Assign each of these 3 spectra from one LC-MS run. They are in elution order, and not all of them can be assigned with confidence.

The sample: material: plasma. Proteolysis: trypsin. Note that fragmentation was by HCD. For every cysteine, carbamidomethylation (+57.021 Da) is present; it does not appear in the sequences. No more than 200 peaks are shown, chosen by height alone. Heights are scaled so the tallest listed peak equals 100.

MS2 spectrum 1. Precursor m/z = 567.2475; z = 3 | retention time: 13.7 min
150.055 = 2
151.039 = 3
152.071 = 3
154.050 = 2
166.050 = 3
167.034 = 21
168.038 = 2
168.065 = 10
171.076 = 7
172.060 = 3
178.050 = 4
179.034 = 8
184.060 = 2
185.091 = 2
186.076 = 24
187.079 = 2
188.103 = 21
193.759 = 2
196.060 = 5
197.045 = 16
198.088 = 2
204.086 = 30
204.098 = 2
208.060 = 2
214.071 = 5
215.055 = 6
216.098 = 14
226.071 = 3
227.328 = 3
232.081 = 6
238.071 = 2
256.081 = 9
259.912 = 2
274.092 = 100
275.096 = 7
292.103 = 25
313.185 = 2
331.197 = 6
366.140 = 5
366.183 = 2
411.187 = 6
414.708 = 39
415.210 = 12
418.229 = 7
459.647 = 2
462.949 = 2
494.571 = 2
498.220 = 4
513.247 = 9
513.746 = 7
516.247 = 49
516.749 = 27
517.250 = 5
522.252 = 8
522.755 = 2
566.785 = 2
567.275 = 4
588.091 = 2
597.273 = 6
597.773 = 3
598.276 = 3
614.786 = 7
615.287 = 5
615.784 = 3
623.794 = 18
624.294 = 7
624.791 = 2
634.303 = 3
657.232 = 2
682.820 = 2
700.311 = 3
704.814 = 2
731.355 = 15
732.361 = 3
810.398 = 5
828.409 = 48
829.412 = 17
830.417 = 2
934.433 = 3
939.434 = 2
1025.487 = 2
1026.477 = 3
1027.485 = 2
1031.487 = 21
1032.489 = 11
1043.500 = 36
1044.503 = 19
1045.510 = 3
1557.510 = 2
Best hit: NTPPTDSPSK + O-linked sugar of composition HexNAc1Hex1NeuAc1 (+656.228 Da) (site open)
Assignment confidence: 90%
Fragment assignments: 168.07 -> HexNAc-2H2O oxonium, 185.09 -> int. SP, 186.08 -> HexNAc-H2O oxonium, 187.08 -> HexNAc-H2O oxonium isotope, 188.10 -> a2, 198.09 -> b2-H2O, 204.09 -> HexNAc oxonium, 216.10 -> b2, 274.09 -> NeuAc-H2O oxonium, 275.10 -> NeuAc-H2O oxonium isotope, 292.10 -> NeuAc oxonium, 313.19 -> y3-H2O, 331.20 -> y3, 366.14 -> HexHexNAc oxonium, 366.18 -> y7 2+, 411.19 -> int. PPTD, 414.71 -> y8 2+, 415.21 -> y8 2+ isotope, 418.23 -> y4, 498.22 -> int. PPTDS, 522.25 -> Y0 2+, 522.76 -> Y0 2+ isotope, 623.79 -> Y1 2+, 624.29 -> Y1 2+ isotope, 624.79 -> Y1 2+ 2nd isotope, 634.30 -> y6, 657.23 -> HexHexNAcNeuAc oxonium, 731.36 -> y7, 732.36 -> y7 isotope, 810.40 -> y8-H2O, 828.41 -> y8, 829.41 -> y8 isotope, 830.42 -> y8 2nd isotope, 1043.50 -> Y0, 1044.50 -> Y0 isotope, 1045.51 -> Y0 2nd isotope

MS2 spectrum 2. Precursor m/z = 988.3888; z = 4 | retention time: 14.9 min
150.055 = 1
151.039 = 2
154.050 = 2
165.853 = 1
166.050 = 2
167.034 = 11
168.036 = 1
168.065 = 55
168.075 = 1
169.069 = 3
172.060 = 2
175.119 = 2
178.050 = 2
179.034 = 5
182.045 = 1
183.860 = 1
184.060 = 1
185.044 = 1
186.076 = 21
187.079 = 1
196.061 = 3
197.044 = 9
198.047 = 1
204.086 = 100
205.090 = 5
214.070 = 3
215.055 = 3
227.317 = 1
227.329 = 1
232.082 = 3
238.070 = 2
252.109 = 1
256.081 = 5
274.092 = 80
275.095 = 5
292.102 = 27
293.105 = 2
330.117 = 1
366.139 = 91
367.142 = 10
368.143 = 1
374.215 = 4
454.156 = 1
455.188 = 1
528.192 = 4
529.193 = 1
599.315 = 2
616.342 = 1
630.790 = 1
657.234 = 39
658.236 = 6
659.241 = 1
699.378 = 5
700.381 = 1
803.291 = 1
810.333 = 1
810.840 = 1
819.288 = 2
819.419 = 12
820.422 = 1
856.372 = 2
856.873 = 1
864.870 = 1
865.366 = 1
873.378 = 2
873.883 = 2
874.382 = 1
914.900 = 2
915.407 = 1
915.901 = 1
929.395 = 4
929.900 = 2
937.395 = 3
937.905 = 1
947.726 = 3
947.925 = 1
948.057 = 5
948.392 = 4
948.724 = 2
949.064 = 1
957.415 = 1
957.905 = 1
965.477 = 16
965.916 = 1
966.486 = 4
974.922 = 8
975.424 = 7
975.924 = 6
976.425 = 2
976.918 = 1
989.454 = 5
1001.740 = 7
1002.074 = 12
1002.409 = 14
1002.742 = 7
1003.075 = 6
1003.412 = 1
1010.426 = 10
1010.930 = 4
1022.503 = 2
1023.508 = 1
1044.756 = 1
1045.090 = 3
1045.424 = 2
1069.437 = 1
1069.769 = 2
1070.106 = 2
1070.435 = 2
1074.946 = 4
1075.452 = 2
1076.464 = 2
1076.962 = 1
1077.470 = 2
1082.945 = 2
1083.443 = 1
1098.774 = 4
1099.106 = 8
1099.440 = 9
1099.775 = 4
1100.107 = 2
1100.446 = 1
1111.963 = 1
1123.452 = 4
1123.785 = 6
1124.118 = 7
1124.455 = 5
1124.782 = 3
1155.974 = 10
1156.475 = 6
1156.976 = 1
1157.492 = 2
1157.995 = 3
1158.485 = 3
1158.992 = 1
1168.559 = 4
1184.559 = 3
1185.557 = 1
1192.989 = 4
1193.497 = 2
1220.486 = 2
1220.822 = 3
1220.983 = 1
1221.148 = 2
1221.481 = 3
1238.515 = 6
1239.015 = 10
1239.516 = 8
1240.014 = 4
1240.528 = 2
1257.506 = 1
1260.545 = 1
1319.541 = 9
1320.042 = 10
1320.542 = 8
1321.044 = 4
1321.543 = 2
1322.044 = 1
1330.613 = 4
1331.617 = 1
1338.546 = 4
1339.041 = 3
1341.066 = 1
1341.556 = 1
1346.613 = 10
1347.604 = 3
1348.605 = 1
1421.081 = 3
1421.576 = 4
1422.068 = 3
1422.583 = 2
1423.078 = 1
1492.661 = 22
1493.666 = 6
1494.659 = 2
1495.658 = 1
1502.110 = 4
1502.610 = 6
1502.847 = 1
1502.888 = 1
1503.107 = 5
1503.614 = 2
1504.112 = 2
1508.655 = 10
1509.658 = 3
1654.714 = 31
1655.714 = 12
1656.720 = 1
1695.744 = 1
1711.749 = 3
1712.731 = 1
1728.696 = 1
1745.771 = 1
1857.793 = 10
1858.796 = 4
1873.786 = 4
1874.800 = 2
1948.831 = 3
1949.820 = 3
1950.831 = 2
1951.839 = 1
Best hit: HN(+2204.77)FSHCCSKVDAQR
Assignment confidence: 90%
Formula: C154H244N32O84S2
Fragment assignments: 168.07 -> HexNAc-2H2O oxonium, 169.07 -> HexNAc-2H2O oxonium isotope, 175.12 -> y1, 186.08 -> HexNAc-H2O oxonium, 187.08 -> HexNAc-H2O oxonium isotope, 204.09 -> HexNAc oxonium, 205.09 -> HexNAc oxonium isotope, 274.09 -> NeuAc-H2O oxonium, 275.10 -> NeuAc-H2O oxonium isotope, 292.10 -> NeuAc oxonium, 293.11 -> NeuAc oxonium isotope, 366.14 -> HexHexNAc oxonium, 367.14 -> HexHexNAc oxonium isotope, 368.14 -> HexHexNAc oxonium 2nd isotope, 374.22 -> y3, 528.19 -> Hex2HexNAc oxonium, 529.19 -> Hex2HexNAc oxonium isotope, 657.23 -> HexHexNAcNeuAc oxonium, 658.24 -> HexHexNAcNeuAc oxonium isotope, 659.24 -> HexHexNAcNeuAc oxonium 2nd isotope, 699.38 -> y6-NH3, 700.38 -> y6-NH3 isotope, 873.38 -> Y0 2+, 873.88 -> Y0 2+ isotope, 874.38 -> Y0 2+ 2nd isotope, 974.92 -> Y1 2+, 975.42 -> Y1 2+ isotope, 975.92 -> Y1 2+ 2nd isotope, 976.43 -> Y1 2+ 3rd isotope, 1076.46 -> Y2 2+, 1076.96 -> Y2 2+ isotope, 1077.47 -> Y2 2+ 2nd isotope, 1238.52 -> Y4 2+, 1239.02 -> Y4 2+ isotope, 1239.52 -> Y4 2+ 2nd isotope, 1240.01 -> Y4 2+ 3rd isotope, 1257.51 -> b10, 1319.54 -> Y5 2+, 1320.04 -> Y5 2+ isotope, 1320.54 -> Y5 2+ 2nd isotope, 1321.04 -> Y5 2+ 3rd isotope, 1948.83 -> Y1, 1949.82 -> Y1 isotope, 1950.83 -> Y1 2nd isotope, 1951.84 -> Y1 3rd isotope

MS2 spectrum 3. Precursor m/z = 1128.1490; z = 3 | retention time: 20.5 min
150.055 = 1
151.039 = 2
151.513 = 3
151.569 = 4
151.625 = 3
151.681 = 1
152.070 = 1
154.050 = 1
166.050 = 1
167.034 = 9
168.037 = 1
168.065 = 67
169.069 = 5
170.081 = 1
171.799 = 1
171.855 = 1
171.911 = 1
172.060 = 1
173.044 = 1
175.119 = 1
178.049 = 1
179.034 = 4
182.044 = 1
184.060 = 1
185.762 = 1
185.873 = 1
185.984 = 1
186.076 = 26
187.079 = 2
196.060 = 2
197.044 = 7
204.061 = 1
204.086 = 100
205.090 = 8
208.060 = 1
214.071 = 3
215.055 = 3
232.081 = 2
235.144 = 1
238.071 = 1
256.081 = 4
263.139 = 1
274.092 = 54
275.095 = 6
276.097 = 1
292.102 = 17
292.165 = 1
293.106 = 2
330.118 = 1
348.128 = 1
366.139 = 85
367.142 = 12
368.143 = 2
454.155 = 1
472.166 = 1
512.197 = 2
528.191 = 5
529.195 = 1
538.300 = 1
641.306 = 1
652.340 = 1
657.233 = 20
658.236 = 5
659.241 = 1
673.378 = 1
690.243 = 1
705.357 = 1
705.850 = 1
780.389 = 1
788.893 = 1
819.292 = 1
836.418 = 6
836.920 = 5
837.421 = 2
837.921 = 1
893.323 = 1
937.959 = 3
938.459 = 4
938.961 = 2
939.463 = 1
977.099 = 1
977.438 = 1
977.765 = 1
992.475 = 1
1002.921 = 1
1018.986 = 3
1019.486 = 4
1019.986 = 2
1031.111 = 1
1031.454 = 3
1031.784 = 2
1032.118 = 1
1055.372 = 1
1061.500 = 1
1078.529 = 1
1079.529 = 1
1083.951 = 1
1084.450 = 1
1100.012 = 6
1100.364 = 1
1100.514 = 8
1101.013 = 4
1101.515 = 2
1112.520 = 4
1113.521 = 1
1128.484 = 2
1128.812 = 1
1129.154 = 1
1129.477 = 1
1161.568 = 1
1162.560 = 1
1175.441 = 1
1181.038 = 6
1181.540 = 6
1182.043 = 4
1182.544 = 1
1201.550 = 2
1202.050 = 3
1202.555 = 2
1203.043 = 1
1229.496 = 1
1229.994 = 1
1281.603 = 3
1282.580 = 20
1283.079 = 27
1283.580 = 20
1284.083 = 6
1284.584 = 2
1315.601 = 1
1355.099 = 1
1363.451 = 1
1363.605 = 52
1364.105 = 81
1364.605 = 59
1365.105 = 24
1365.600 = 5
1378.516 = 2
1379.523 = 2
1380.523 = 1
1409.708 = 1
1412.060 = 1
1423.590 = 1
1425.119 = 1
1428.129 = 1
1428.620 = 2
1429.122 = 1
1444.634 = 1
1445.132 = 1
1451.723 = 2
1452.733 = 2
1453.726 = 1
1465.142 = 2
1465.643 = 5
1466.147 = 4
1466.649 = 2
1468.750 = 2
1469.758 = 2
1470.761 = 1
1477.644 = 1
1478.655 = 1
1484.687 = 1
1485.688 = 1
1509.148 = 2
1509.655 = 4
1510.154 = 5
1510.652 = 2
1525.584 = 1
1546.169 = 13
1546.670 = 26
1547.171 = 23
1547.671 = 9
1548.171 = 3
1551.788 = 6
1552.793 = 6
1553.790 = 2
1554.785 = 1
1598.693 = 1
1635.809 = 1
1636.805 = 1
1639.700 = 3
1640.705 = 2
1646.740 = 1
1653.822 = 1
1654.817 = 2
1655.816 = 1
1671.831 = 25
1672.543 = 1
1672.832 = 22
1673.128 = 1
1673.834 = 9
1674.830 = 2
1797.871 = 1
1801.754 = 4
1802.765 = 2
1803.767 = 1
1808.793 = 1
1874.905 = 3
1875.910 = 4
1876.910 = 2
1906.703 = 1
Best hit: unassigned